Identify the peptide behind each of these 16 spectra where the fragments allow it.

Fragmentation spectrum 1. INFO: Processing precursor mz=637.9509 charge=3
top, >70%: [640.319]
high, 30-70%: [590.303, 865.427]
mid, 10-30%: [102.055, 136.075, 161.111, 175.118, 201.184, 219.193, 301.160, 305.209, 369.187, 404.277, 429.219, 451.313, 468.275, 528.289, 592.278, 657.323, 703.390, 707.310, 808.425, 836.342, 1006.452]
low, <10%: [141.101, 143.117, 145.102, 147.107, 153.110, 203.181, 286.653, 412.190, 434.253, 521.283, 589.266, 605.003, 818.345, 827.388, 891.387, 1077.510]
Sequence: (itraq8)-YGDPAGLEDYQGS(ph)R (confidence 60%) / none of these (confidence 40%)
Fragment matches:
imm E	102.055
imm Y	136.075
y1	175.118
y3-H3PO4	301.160
tag ion	305.209
y4-H3PO4	429.219
b1	468.275
y5-H3PO4	592.278
b3	640.319
y6-H3PO4	707.310
b5	808.425
y7-H3PO4	836.342
b6	865.427
y9-H3PO4	1006.452
y10-H3PO4	1077.510

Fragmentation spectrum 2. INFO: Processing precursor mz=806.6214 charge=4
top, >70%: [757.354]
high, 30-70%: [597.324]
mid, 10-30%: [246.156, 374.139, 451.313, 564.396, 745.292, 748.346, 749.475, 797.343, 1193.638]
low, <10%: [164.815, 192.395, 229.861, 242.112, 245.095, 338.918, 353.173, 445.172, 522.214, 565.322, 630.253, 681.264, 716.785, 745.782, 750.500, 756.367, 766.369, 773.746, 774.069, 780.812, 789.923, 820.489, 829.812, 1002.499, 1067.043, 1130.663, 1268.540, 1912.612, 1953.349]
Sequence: none found

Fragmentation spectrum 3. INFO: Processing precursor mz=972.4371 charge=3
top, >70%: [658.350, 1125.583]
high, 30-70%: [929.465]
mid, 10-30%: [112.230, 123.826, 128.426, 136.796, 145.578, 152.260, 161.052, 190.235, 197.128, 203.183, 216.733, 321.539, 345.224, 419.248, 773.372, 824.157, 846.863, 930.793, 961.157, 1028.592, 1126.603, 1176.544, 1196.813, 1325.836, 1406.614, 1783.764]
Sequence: (itraq8)-NSS(ph)SGTLGDEDDVEPVGVDPTDAVR (confidence 30%) / (itraq8)-NS(ph)SSGTLGDEDDVEPVGVDPTDAVR (confidence 25%) / (itraq8)-NSSS(ph)GTLGDEDDVEPVGVDPTDAVR (confidence 25%) / (itraq8)-NSSSGT(ph)LGDEDDVEPVGVDPTDAVR (confidence 10%)
The peaks do not settle the modification site.
Fragment matches (best match):
int(PV)	197.128
y3	345.224
b1	419.248
y6	658.350
y7	773.372
y9	929.465
y11	1125.583

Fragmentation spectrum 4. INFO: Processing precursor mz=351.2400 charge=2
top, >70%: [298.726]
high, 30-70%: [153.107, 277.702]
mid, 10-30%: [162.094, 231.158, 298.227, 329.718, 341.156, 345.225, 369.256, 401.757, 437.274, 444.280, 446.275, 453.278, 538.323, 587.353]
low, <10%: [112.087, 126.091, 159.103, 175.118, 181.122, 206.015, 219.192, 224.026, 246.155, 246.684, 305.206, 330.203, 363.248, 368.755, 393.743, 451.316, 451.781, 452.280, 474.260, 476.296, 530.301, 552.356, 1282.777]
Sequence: no confident match

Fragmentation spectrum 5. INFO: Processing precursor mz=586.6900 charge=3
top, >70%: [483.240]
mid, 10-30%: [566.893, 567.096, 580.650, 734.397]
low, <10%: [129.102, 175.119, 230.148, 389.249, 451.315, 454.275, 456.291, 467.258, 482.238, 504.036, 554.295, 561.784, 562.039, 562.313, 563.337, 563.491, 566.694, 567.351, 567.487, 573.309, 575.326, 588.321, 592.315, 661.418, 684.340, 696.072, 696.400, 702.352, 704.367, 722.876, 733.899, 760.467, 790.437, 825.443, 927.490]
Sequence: no reliable match

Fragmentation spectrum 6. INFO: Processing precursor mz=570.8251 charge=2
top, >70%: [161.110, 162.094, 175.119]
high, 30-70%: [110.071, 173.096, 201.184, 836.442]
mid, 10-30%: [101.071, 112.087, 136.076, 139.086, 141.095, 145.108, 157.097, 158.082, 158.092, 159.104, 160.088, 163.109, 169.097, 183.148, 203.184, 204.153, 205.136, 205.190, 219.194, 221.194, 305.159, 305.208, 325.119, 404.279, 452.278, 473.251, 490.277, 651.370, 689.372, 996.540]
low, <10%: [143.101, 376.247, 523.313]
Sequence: (itraq8)-FAQPAFR (confidence 30%) / none of these (confidence 70%)
Fragment matches:
imm Q	101.071
imm R-NH3	112.087
y1-NH3	158.092
y1	175.119
y2-NH3	305.159
b1	452.278
y4-NH3	473.251
y4	490.277
b2	523.313
b3	651.370
y6	689.372

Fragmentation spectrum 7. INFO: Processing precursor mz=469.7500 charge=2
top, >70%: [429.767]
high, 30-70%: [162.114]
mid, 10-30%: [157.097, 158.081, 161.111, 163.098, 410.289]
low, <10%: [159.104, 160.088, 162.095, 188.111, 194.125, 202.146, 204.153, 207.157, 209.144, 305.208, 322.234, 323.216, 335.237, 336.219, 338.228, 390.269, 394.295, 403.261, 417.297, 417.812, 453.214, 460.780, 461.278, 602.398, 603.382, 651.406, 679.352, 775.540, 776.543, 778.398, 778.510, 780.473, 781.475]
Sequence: unassigned

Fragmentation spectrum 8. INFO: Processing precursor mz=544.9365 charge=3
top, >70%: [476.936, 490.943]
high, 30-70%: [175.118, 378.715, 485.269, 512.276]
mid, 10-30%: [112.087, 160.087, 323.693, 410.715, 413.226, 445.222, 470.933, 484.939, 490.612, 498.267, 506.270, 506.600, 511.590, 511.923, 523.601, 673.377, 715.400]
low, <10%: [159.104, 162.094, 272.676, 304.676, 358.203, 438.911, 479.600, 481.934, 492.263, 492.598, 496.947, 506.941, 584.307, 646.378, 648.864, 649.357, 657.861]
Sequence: (itraq8)-M(ox)RPDS(ph)PAFRR (confidence 55%) / none of these (confidence 45%)
Fragment matches:
imm R-NH3	112.087
y1	175.118
b2^2	304.676
y5^2	323.693
y6-H3PO4^2	358.203
b4^2	410.715
b5-H3PO4^2	445.222
parent-H3PO4^3	512.276
parent-CH4SO^3	523.601
y5	646.378
y6-H3PO4	715.400

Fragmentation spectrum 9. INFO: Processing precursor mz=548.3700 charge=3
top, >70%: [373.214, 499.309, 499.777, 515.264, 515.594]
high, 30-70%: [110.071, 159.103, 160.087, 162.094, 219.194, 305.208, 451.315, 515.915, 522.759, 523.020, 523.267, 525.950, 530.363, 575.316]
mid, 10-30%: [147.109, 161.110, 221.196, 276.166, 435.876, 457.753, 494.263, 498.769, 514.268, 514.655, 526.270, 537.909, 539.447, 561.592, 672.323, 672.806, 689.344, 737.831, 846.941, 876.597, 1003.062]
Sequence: unidentified

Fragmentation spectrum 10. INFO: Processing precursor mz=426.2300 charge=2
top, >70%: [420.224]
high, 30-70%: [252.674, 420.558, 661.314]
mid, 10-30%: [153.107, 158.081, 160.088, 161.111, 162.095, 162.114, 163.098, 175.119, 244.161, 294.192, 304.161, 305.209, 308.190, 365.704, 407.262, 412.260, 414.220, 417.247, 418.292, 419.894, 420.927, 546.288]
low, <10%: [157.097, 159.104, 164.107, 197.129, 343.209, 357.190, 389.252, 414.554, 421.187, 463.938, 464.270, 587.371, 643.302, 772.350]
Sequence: unassigned

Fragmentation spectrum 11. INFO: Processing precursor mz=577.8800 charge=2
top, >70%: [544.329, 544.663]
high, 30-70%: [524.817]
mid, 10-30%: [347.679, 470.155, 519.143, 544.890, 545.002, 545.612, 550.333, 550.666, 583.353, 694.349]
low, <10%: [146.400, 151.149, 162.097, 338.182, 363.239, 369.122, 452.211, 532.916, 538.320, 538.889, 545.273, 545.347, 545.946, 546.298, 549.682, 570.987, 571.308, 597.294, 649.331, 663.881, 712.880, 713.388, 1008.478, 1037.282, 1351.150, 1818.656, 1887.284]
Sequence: no reliable match

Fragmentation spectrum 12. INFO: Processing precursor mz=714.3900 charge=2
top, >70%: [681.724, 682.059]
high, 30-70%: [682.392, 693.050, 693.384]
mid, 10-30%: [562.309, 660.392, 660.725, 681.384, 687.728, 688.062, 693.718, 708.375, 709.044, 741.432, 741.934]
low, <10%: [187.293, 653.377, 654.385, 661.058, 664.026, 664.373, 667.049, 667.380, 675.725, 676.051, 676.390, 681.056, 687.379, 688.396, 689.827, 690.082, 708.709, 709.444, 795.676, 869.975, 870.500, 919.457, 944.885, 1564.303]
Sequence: unidentified

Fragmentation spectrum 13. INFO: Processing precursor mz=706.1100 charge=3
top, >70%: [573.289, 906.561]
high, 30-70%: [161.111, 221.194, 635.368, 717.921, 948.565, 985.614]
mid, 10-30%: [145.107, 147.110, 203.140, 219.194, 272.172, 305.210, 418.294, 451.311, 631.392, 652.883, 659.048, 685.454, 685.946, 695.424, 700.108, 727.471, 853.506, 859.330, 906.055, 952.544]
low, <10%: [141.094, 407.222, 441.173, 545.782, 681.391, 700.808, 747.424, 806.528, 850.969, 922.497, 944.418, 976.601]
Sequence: no confident match

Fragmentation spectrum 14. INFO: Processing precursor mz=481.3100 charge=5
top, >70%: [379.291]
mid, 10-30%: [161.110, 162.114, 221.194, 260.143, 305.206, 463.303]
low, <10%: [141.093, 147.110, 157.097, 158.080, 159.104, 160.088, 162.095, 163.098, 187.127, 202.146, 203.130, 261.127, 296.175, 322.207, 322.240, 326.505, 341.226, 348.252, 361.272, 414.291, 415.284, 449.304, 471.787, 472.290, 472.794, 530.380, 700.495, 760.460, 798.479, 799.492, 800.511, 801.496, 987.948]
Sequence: unassigned

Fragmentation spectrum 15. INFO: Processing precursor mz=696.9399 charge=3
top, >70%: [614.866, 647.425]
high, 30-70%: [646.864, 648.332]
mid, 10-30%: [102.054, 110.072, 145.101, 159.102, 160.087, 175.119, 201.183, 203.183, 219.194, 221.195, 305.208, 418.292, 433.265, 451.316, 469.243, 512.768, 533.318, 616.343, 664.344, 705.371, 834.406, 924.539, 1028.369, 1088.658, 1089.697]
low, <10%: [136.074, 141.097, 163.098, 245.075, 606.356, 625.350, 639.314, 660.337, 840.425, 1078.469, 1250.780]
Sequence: (itraq8)-IDDGEEDEESS(ph)EDHV (confidence 45%) / (itraq8)-IDDGEEDEES(ph)SEDHV (confidence 45%) / none of these (confidence 10%)
The peaks do not settle the modification site.
Fragment matches (best match):
imm E	102.054
imm H	110.072
tag ion	305.208
b1	418.292
b2	533.318
b4	705.371
b5	834.406
y9-H3PO4	1028.369
b7	1078.469

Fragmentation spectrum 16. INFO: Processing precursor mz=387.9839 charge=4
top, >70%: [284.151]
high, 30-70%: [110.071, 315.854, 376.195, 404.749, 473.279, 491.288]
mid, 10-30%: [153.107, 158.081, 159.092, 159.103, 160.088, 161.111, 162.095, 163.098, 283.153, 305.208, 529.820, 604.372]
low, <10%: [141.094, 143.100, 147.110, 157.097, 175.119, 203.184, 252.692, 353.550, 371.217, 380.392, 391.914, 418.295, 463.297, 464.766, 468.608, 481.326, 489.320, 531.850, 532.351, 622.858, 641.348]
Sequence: (itraq8)-WIHK(itraq8)GSGR (confidence 85%) / none of these (confidence 15%)
Fragment matches:
imm H	110.071
imm W	159.092
y3^2	160.088
y1	175.119
y6^3	315.854
y7^3	353.550
b3^2	371.217
y4	376.195
b4^3	391.914
y5^2	404.749
a1	463.297
y6-NH3^2	464.766
y6^2	473.279
b1	491.288
y7^2	529.820
b2	604.372

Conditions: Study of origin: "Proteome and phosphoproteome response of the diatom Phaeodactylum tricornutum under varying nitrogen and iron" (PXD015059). organism=Phaeodactylum tricornutum. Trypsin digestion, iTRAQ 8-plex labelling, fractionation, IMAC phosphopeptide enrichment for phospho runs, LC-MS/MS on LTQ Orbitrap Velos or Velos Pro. The protease used was trypsin. Spectra were acquired on LTQ Orbitrap Velos.